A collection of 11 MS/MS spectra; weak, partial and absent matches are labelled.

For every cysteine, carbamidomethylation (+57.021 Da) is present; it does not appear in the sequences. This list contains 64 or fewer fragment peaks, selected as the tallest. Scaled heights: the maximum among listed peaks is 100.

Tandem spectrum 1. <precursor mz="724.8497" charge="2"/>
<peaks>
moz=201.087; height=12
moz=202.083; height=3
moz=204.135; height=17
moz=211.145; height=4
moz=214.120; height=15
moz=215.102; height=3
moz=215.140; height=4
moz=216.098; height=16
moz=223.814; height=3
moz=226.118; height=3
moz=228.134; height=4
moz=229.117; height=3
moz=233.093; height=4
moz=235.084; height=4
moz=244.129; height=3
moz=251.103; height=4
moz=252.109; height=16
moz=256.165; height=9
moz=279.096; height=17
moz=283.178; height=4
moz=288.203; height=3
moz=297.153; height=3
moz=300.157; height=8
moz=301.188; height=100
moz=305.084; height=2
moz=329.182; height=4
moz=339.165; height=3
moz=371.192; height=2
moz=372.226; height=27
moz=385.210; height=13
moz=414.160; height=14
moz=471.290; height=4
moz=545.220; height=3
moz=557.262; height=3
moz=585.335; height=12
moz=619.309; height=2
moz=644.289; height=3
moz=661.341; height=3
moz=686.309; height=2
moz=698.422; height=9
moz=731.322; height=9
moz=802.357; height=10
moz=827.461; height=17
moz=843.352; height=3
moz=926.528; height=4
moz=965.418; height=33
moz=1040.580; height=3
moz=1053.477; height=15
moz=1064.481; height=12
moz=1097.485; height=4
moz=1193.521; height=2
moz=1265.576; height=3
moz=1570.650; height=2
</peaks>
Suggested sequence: ALAEVYASVDGED[-18.0106]K (moderate) / ALAEVYASVD[-18.0106]GEDK (very low)
Too few site-determining ions to place the modification firmly.
Matched peaks for the first candidate: 244.129 [y2+ +D[-18.0106]K]; 545.220 [y5+ +DGE]; 644.289 [y6+ +V]; 731.322 [y7+ +S]; 802.357 [y8+ +A]; 965.418 [y9+ +Y]; 1064.481 [y10+ +V]; 1193.521 [y11+ +E]; 256.165 [b3+ +ALA]; 385.210 [b4+ +E]; 226.118 [y2-H2O+]; 300.157 [int AEV]

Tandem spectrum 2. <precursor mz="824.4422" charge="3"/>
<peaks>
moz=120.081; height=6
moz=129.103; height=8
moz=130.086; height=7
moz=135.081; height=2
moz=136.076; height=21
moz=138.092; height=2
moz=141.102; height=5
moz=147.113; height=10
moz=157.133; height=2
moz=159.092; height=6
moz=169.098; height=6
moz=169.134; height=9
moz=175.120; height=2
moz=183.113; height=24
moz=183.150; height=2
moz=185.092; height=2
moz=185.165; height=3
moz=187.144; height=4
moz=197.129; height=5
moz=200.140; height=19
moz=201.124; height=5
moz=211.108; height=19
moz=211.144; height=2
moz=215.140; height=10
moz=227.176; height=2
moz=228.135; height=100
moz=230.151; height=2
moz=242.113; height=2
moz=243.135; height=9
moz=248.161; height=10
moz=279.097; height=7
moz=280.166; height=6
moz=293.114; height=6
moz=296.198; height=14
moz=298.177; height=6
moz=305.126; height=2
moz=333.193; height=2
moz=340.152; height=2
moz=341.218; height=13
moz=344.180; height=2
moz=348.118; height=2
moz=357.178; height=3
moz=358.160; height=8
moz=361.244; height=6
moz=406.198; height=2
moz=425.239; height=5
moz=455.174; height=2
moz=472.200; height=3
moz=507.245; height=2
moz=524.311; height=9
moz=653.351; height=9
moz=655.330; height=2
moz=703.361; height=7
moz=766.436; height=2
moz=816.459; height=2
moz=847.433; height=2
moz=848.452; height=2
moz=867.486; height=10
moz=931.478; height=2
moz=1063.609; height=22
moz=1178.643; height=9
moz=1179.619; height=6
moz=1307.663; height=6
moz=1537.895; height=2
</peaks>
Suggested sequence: LEAQSHRLNLEDPVTIEYITK via the M+2 peak (very high)
Matched peaks: 147.113 [y1+ +K]; 248.161 [y2+ +T]; 361.244 [y3+ +I]; 524.311 [y4+ +Y]; 653.351 [y5+ +E]; 766.436 [y6+ +I]; 867.486 [y7+ +T]; 1063.609 [y9+ +PV]; 1178.643 [y10+ +D]; 1307.663 [y11+ +E]; 243.135 [b2+ +LE]; 129.103 [y1-H2O+]; 130.086 [y1-NH3+]; 230.151 [y2-H2O+]; 425.239 [y7-H2O++]; 215.140 [a2+]; 280.166 [int PVT-H2O]; 298.177 [int PVT]; 340.152 [int LED-H2O]; 341.218 [int LNL]; 344.180 [int TIE]; 357.178 [int NLE]; 358.160 [int LED]; 406.198 [int IEY]; 507.245 [int TIEY]; 136.076 [Y immonium]

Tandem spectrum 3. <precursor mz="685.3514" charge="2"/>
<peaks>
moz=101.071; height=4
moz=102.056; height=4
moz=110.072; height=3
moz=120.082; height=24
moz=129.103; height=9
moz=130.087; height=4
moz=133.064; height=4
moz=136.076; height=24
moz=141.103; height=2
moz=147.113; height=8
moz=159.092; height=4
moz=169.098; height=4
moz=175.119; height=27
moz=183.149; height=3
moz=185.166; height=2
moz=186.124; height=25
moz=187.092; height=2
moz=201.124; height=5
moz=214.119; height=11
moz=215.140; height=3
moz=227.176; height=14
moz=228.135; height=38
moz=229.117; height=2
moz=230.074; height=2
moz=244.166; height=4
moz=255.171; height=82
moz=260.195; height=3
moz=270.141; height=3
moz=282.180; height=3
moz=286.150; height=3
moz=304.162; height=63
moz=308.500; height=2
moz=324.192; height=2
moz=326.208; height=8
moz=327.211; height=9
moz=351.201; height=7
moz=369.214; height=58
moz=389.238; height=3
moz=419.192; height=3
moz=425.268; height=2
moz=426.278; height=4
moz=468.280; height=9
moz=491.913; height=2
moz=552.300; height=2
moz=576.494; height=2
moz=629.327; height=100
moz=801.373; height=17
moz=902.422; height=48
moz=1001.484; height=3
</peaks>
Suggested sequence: [+27.9949]-IINVTGDPIDER (high)
Matched peaks: 175.119 [y1+ +R]; 304.162 [y2+ +E]; 419.192 [y3+ +D]; 629.327 [y5+ +PI]; 801.373 [y7+ +GD]; 902.422 [y8+ +T]; 1001.484 [y9+ +V]; 255.171 [b2+ +[+27.9949]-II]; 369.214 [b3+ +N]; 468.280 [b4+ +V]; 286.150 [y2-H2O+]; 351.201 [b3-H2O+]; 552.300 [b5-NH3+]; 227.176 [a2+]; 186.124 [int NV-CO]; 201.124 [int VT]; 214.119 [int NV]; 228.135 [int IN]; 229.117 [int ID]; 102.056 [E immonium]

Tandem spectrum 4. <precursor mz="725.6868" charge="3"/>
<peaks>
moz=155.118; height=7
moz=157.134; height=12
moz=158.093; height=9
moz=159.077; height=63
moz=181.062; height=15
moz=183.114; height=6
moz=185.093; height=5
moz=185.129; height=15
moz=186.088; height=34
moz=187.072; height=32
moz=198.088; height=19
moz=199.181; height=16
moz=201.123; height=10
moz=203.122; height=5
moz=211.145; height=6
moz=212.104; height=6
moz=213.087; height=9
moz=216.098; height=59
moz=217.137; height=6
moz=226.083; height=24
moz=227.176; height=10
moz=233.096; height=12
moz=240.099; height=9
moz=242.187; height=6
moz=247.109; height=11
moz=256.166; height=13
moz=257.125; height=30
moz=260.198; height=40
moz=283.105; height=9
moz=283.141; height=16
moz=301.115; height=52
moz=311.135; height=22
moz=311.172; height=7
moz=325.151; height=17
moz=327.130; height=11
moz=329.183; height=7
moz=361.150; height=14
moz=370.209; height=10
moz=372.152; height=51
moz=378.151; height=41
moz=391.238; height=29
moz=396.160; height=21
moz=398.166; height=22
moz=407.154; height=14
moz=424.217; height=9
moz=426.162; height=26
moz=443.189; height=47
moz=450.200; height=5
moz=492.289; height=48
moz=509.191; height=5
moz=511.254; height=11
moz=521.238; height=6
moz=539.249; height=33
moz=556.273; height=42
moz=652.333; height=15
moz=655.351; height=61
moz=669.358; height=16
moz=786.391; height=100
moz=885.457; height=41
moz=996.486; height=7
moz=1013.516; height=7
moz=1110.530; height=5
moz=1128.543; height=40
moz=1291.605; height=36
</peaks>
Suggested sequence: DANAALLSQYS[+27.9949]QVMYTMLK (high)
Matched peaks: 260.198 [y2+ +LK]; 391.238 [y3+ +M]; 492.289 [y4+ +T]; 655.351 [y5+ +Y]; 786.391 [y6+ +M]; 885.457 [y7+ +V]; 1013.516 [y8+ +Q]; 1128.543 [y9+ +S[+27.9949]]; 1291.605 [y10+ +Y]; 187.072 [b2+ +DA]; 301.115 [b3+ +N]; 372.152 [b4+ +A]; 443.189 [b5+ +A]; 556.273 [b6+ +L]; 669.358 [b7+ +L]; 242.187 [y2-H2O+]; 996.486 [y8-NH3+]; 1110.530 [y9-H2O+]; 283.105 [b3-H2O+]; 426.162 [b5-NH3+]; 539.249 [b6-NH3+]; 652.333 [b7-NH3+]; 159.077 [a2+]; 157.134 [int AL-CO]; 158.093 [int AN-CO]; 183.114 [int LS-H2O]; 185.129 [int AL]; 186.088 [int AN]; 198.088 [int SQ-H2O]; 199.181 [int LL-CO]; 201.123 [int LS]; 216.098 [int SQ]; 227.176 [int LL]; 233.096 [int TM]; 256.166 [int AAL]; 257.125 [int ANA]; 311.172 [int LSQ-H2O]; 329.183 [int LSQ]; 370.209 [int NAAL]; 378.151 [int MYT-H2O]; 396.160 [int MYT]; 407.154 [int QYS[+27.9949]]

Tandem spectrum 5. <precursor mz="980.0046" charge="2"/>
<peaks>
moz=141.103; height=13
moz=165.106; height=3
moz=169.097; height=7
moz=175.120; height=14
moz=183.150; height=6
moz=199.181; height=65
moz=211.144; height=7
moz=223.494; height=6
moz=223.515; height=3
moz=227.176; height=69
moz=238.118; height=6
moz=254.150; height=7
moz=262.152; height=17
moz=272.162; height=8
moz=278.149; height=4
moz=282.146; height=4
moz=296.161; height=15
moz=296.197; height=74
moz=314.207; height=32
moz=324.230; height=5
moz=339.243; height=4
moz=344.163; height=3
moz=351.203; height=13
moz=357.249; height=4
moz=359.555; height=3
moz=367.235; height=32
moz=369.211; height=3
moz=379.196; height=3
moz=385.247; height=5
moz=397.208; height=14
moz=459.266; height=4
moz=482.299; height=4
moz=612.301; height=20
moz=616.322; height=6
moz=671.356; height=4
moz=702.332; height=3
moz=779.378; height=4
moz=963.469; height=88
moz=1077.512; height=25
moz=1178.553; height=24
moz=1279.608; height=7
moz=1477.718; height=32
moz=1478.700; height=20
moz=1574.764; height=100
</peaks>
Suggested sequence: LLSAPPTTTNPSYK[+226.0776]SR (high)
Matched peaks: 175.120 [y1+ +R]; 262.152 [y2+ +S]; 616.322 [y3+ +K[+226.0776]]; 779.378 [y4+ +Y]; 963.469 [y6+ +PS]; 1077.512 [y7+ +N]; 1178.553 [y8+ +T]; 1279.608 [y9+ +T]; 1477.718 [y11+ +PT]; 1574.764 [y12+ +P]; 227.176 [b2+ +LL]; 314.207 [b3+ +S]; 385.247 [b4+ +A]; 482.299 [b5+ +P]; 296.197 [b3-H2O+]; 367.235 [b4-H2O+]; 199.181 [a2+]; 357.249 [a4+]; 141.103 [int AP-CO]; 169.097 [int AP]; 254.150 [int LSA-H2O]; 272.162 [int LSA]; 278.149 [int PPT-H2O]; 296.161 [int PPT]; 369.211 [int LSAP]; 397.208 [int PPTT]; 612.301 [int PPTTTN]; 702.332 [int PSYK[+226.0776]]

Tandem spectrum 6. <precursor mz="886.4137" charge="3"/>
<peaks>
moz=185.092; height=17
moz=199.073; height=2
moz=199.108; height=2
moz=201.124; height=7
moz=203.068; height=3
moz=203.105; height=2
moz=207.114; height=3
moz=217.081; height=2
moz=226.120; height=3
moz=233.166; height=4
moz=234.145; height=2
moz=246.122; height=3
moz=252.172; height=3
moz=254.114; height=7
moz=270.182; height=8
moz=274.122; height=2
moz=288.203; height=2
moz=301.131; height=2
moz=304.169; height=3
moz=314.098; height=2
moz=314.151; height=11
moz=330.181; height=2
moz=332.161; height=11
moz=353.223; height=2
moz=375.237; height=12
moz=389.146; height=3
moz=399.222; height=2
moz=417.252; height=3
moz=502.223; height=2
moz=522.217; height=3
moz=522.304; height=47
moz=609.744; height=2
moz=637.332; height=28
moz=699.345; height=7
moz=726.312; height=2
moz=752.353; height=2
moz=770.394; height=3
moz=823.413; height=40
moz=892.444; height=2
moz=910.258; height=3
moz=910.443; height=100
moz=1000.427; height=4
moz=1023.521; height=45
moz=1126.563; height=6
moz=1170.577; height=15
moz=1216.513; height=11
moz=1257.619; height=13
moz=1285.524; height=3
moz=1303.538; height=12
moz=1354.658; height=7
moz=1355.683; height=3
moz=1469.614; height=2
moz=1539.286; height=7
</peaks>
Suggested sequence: [+27.9949]-KIEYHADDTDSPSFLSWDFSLR (moderate) / K[+27.9949]IEYHADDTDSPSFLSWDFSLR (very low)
Too few site-determining ions to place the modification firmly.
Matched peaks for the first candidate: 288.203 [y2+ +LR]; 375.237 [y3+ +S]; 522.304 [y4+ +F]; 637.332 [y5+ +D]; 823.413 [y6+ +W]; 910.443 [y7+ +S]; 1023.521 [y8+ +L]; 1170.577 [y9+ +F]; 1257.619 [y10+ +S]; 1354.658 [y11+ +P]; 270.182 [b2+ +[+27.9949]-KI]; 399.222 [b3+ +E]; 699.345 [b5+ +YH]; 770.394 [b6+ +A]; 1000.427 [b8+ +DD]; 1216.513 [b10+ +TD]; 1303.538 [b11+ +S]; 892.444 [y7-H2O+]; 252.172 [b2-H2O+]; 1285.524 [b11-H2O+]; 1469.614 [b13-H2O+]; 185.092 [int SP]; 199.073 [int DT-H2O]; 201.124 [int LS]; 217.081 [int DT]; 301.131 [int YH]; 314.151 [int PSF-H2O]; 332.161 [int PSF]; 389.146 [int SWD]

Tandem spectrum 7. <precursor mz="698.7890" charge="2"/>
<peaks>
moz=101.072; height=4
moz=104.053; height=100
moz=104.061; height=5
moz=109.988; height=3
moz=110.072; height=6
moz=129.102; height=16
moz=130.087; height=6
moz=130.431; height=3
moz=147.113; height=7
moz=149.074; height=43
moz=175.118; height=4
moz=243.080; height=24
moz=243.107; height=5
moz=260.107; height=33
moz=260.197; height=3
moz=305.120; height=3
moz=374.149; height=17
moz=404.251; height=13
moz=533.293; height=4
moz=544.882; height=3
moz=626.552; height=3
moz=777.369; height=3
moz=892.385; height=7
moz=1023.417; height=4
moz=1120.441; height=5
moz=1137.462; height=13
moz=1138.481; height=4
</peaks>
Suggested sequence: MQNMDDEEGSLK (very high)
Matched peaks: 147.113 [y1+ +K]; 260.197 [y2+ +L]; 404.251 [y4+ +GS]; 533.293 [y5+ +E]; 777.369 [y7+ +DE]; 892.385 [y8+ +D]; 260.107 [b2+ +MQ]; 374.149 [b3+ +N]; 129.102 [y1-H2O+]; 130.087 [y1-NH3+]; 1120.441 [y10-NH3+]; 243.080 [b2-NH3+]; 243.107 [int QN]; 101.072 [Q immonium]; 104.053 [M immonium]

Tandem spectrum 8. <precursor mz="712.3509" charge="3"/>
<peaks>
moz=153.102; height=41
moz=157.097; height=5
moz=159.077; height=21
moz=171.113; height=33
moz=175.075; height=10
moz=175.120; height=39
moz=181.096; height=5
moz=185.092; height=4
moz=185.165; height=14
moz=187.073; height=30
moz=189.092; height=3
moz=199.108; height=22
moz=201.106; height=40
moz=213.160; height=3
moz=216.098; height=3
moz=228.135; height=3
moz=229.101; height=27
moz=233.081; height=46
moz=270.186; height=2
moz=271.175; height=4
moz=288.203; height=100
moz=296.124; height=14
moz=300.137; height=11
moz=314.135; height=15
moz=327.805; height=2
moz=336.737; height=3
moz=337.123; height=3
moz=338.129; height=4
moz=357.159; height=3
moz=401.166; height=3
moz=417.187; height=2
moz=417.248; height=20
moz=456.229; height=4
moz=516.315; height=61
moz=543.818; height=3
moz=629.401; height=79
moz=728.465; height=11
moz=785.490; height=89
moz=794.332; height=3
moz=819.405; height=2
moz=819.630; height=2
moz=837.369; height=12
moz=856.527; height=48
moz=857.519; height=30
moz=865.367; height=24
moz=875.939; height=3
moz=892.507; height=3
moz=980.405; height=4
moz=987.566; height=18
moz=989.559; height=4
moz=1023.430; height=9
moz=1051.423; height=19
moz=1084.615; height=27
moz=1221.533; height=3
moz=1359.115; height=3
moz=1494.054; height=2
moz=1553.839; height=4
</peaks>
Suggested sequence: ADPTDSSQVGAPMAGVLVELR, carrying a sodium ion in place of a proton (+21.982 Da) at an undetermined site (high)
Matched peaks: 175.120 [y1+ +R]; 288.203 [y2+ +L]; 417.248 [y3+ +E]; 516.315 [y4+ +V]; 629.401 [y5+ +L]; 728.465 [y6+ +V]; 785.490 [y7+ +G]; 856.527 [y8+ +A]; 987.566 [y9+ +M]; 1084.615 [y10+ +P]; 875.939 [y17++]; 187.073 [b2+ +AD]; 980.405 [b10+]; 1051.423 [b11+ +A]; 271.175 [y2-NH3+]; 159.077 [a2+]; 157.097 [int VG]; 171.113 [int PT-CO]; 181.096 [int PT-H2O]; 185.165 [int VL-CO]; 199.108 [int PT]; 201.106 [int PM-CO]; 213.160 [int VL]; 216.098 [int SQ]; 228.135 [int QV]; 229.101 [int PM]; 296.124 [int DPT-H2O]; 300.137 [int APM]; 314.135 [int DPT]; 357.159 [int GAPM]; 456.229 [int PMAGV]

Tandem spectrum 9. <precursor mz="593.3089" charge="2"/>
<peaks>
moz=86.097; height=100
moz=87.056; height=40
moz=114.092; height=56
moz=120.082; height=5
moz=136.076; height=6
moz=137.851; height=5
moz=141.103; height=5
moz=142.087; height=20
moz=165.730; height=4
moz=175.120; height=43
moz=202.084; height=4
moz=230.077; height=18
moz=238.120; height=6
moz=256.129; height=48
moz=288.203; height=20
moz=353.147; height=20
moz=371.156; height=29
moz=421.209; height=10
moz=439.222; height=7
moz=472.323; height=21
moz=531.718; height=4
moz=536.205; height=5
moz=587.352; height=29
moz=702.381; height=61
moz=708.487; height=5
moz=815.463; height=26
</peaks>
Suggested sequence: [+27.9949]-INDIDDAILR (high)
Matched peaks: 175.120 [y1+ +R]; 288.203 [y2+ +L]; 472.323 [y4+ +AI]; 587.352 [y5+ +D]; 702.381 [y6+ +D]; 815.463 [y7+ +I]; 142.087 [b1+ +[+27.9949]-I]; 256.129 [b2+ +N]; 371.156 [b3+ +D]; 238.120 [b2-H2O+]; 353.147 [b3-H2O+]; 114.092 [a1+]; 202.084 [int ND-CO]; 230.077 [int ND]; 86.097 [L/I immonium]; 87.056 [N immonium]

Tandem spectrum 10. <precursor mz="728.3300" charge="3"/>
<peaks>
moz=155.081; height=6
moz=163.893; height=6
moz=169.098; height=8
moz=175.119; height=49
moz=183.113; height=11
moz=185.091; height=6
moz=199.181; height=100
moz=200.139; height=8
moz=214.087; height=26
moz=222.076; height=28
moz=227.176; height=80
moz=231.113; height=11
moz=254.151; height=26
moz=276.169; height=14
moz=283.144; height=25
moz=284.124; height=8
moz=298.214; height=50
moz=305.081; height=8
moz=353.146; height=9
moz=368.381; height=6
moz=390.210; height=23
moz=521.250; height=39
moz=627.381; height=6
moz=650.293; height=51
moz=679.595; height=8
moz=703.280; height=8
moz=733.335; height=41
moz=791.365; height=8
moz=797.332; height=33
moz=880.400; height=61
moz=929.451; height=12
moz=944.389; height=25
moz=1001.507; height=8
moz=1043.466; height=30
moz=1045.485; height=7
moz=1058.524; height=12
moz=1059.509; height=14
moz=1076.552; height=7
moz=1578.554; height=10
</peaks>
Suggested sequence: ILDKDTNEFYFM[+15.9949]EMNTR (very high)
Matched peaks: 175.119 [y1+ +R]; 276.169 [y2+ +T]; 390.210 [y3+ +N]; 521.250 [y4+ +M]; 650.293 [y5+ +E]; 797.332 [y6+ +M[+15.9949]]; 944.389 [y7+ +F]; 227.176 [b2+ +IL]; 929.451 [b8+]; 733.335 [y6-CH4SO+]; 880.400 [y7-CH4SO+]; 1043.466 [y8-CH4SO+]; 1058.524 [b9-H2O+]; 1059.509 [b9-NH3+]; 199.181 [a2+]

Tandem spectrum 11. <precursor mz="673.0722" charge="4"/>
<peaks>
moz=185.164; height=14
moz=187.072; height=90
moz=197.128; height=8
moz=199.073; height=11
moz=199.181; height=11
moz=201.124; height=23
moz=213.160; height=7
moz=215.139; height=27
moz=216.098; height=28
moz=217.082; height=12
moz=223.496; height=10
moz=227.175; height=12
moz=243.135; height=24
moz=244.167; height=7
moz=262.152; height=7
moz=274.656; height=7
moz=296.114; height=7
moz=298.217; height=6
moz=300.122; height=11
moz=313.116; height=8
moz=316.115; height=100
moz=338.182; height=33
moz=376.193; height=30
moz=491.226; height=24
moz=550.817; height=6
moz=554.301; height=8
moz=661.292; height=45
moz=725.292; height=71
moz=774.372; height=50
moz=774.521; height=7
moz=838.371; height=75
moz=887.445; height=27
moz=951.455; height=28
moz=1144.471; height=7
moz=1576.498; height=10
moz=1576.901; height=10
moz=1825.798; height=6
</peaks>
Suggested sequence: DAEISQIHQSVTDTNVILSM[+15.9949]DNSR (high)
Matched peaks: 262.152 [y2+ +SR]; 376.193 [y3+ +N]; 491.226 [y4+ +D]; 725.292 [y6+ +SM[+15.9949]]; 838.371 [y7+ +L]; 951.455 [y8+ +I]; 187.072 [b2+ +DA]; 316.115 [b3+ +E]; 661.292 [y6-CH4SO+]; 774.372 [y7-CH4SO+]; 185.164 [int VI-CO]; 199.073 [int TD-H2O]; 199.181 [int IL-CO]; 201.124 [int IS]; 213.160 [int VI]; 215.139 [int EI-CO]; 216.098 [int SQ]; 217.082 [int TD]; 227.175 [int IL]; 243.135 [int EI]

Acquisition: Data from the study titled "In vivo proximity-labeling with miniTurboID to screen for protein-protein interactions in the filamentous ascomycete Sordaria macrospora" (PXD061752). Organism of origin: Sordaria macrospora. Proximity labeling (BioID) with a smaller miniTurboID biotin ligase was tested in the filamentous fungus Sordaria macrospora, using the STRIPAK interactor SCI1 as bait. Strains expressing SCI1-TurboID, SCI1-miniTurboID (complementing a sci1 deletion) or free TurboID (control) were grown in three biological replicates, and biotinylated proteins were enriched and identified by label-free LC-MS. Mycelium grown 3 days in BMM, biotin pulse; lysis, Strep-Tactin affinity capture of biotinylated proteins, SDS-PAGE, in-gel trypsin digestion, C18 StageTips; nanoLC C18 on Q Exactive HF, data-dependent top10 HCD; MaxQuant LFQ. Peptides were generated by digestion with trypsin. The peptides were measured on Q Exactive HF. Where isotope peaks gave a fragment's charge, it was converted to its singly charged m/z.